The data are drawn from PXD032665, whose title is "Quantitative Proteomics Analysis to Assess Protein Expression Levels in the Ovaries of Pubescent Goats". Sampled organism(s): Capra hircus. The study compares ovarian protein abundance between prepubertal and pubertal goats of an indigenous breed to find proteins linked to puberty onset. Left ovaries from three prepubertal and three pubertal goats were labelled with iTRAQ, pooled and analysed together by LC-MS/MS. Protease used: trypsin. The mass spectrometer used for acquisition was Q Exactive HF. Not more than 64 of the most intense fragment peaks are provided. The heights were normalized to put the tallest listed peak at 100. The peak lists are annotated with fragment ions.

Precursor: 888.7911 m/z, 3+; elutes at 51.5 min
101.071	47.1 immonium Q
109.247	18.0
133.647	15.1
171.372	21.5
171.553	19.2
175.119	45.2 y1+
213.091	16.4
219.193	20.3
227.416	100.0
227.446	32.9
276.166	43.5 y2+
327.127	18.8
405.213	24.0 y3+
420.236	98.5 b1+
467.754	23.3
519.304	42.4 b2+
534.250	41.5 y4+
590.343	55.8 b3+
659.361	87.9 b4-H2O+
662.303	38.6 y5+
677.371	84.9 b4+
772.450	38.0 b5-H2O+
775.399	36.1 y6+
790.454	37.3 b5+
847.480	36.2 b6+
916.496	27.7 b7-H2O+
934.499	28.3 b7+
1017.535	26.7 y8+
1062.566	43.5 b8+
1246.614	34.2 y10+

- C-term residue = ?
  R, arginine.

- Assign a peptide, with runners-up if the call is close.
  [iTRAQ8plex]-DVASLGSQLQDTQELLQEETR (very strong, 99%)

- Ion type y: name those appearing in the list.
  y1, y2, y3, y4, y5, y6, y8 and y10.

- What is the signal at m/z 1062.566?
  The peak at m/z 1062.566 is assigned to b8+, which represents the first 8 residues (DVASLGSQ), charge 1+.

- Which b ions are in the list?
  b1, b2, b3, b4, b5, b6, b7 and b8.

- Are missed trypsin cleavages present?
  It has none.